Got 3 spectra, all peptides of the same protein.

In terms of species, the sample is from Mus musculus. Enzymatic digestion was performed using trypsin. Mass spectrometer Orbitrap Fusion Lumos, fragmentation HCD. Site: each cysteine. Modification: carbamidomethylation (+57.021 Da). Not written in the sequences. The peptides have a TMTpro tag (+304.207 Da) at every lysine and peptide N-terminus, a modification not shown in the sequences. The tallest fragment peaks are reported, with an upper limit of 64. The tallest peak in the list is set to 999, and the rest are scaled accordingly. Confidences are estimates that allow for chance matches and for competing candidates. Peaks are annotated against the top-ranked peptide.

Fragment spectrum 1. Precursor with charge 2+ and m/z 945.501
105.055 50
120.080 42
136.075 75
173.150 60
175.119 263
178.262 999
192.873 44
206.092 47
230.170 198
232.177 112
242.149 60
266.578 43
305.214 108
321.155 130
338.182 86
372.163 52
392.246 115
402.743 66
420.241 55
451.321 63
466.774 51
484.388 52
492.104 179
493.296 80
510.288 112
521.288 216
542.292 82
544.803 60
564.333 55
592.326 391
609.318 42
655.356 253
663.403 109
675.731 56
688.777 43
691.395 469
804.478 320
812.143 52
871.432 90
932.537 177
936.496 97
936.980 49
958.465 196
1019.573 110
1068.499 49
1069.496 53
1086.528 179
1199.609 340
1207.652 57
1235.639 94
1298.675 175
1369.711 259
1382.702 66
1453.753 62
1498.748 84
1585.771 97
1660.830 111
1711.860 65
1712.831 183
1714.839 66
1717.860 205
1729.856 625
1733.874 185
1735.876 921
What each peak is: 120.080 (imm(F)); 136.075 (imm(Y)); 175.119 (y1); 242.149 (internal-LQ); 305.214 (tag ion); 321.155 (y2-NH3); 338.182 (y2); 392.246 (b1); 493.296 (a2); 521.288 (b2); 564.333 (a3); 592.326 (b3); 655.356 (y5); 663.403 (a4); 691.395 (b4); 804.478 (b5); 871.432 (y7); 932.537 (b6); 936.496 (p-H2O^2); 936.980 (p-NH3^2); 958.465 (y8); 1019.573 (b7); 1069.496 (y9-NH3); 1086.528 (y9); 1199.609 (y10); 1207.652 (a9); 1235.639 (b9); 1298.675 (y11); 1369.711 (y12); 1382.702 (b10); 1453.753 (b11); 1498.748 (y13)
ID: SEAVLQSSEFAVYR
Chance of being right: 0.99
Competing matches: none in contention

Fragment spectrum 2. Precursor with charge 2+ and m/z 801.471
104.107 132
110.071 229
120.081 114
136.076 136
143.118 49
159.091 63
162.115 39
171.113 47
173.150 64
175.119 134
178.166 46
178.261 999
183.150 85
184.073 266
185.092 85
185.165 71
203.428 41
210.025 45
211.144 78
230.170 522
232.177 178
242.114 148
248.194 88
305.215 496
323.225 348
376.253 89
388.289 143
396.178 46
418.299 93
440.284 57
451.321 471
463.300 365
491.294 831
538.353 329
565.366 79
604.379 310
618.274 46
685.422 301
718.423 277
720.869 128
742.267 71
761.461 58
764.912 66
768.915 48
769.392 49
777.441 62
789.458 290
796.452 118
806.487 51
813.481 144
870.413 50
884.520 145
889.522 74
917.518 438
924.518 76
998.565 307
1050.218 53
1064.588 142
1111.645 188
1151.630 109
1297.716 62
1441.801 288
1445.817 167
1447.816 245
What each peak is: 120.081 (imm(F)); 159.091 (imm(W)); 305.215 (tag ion); 451.321 (y1); 463.300 (a1); 491.294 (b1); 538.353 (y2); 604.379 (b2); 685.422 (y3); 718.423 (b3); 761.461 (a4); 789.458 (b4); 796.452 (y4-NH3); 813.481 (y4); 884.520 (y5); 889.522 (a5); 917.518 (b5); 998.565 (y6); 1064.588 (b6); 1111.645 (y7)
ID: WINAQFSK
Chance of being right: 0.99
Competing matches: none in contention

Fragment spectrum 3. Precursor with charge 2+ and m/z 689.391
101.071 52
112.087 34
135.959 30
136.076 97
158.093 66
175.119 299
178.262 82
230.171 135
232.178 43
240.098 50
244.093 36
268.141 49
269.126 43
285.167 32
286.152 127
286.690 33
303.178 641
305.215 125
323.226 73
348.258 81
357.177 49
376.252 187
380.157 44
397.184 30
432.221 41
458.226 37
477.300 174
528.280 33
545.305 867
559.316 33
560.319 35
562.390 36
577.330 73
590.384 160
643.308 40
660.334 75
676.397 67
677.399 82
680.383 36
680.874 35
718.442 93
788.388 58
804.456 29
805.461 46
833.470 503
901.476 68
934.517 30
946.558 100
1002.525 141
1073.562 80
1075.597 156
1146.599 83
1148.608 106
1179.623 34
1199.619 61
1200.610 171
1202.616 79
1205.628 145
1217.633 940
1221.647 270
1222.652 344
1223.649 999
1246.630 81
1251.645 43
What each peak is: 101.071 (imm(Q)); 112.087 (imm(R-NH3)); 158.093 (y1-NH3); 175.119 (y1); 244.093 (internal-QD); 285.167 (y2-H2O); 286.152 (y2-NH3); 303.178 (y2); 305.215 (tag ion); 348.258 (a1); 357.177 (internal-LQD); 376.252 (b1); 432.221 (y3); 458.226 (internal-TLQD); 477.300 (b2); 528.280 (y4-NH3); 545.305 (y4); 562.390 (a3); 590.384 (b3); 643.308 (y5-NH3); 660.334 (y5); 680.383 (p-H2O^2); 680.874 (p-NH3^2); 718.442 (b4); 788.388 (y6); 833.470 (b5); 901.476 (y7); 946.558 (b6); 1002.525 (y8); 1075.597 (b7)
ID: ATLQDLEQR
Chance of being right: 0.99
Competing matches: none in contention

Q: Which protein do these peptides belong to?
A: Dystrophin (Dmd, P11531).